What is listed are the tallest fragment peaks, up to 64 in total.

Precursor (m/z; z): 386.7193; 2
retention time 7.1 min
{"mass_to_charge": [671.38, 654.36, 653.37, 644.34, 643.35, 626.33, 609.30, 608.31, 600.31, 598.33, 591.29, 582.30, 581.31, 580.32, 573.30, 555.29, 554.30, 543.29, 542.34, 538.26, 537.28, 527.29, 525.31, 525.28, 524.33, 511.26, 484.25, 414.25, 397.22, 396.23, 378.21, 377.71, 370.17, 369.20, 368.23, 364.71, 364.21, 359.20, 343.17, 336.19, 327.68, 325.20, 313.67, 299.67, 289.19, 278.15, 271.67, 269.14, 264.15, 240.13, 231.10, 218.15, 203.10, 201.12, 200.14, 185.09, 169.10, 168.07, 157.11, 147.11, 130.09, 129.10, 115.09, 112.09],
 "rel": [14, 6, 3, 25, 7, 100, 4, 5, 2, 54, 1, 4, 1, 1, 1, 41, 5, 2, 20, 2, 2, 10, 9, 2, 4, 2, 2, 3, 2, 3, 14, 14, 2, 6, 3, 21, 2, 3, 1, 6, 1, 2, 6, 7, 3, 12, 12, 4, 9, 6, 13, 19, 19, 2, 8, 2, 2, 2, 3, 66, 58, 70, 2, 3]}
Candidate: TERPAAK
Match probability: 0.95
Formula: C32H57N11O11
Calculated monoisotopic mass: 771.4239 Da
Protein match: Periplasmic chaperone Spy (spy, Q8XDZ4)
Termini: one end was not made by the enzyme
Residues whose order the peaks leave open: R3-P4
Matched peaks: 112.09 R-NH3 immonium, 129.10 y1-H2O, 130.09 y1-NH3, 147.11 y1, 169.10 internal-PA, 200.14 y2-H2O, 201.12 y2-NH3, 203.10 a2, 218.15 y2, 231.10 b2, 240.13 internal-PAA, 269.14 b5-H2O++, 271.67 y5++, 278.15 b5++, 289.19 y3, 313.67 b6++, 325.20 internal-RPA, 327.68 y6-NH3++, 336.19 y6++, 359.20 a3, 368.23 y4-H2O, 370.17 b3-NH3, 377.71 parent-H2O++, 378.21 parent-NH3++, 396.23 internal-RPAA, 484.25 b4, 525.31 y5-NH3, 527.29 a5, 537.28 b5-H2O, 538.26 b5-NH3, 542.34 y5, 555.29 b5, 598.33 a6, 608.31 b6-H2O, 609.30 b6-NH3, 626.33 b6, 653.37 y6-H2O, 654.36 y6-NH3, 671.38 y6

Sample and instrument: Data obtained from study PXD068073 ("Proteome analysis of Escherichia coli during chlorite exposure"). The sample comes from Escherichia coli. enzyme=trypsin. MS used: Orbitrap Astral.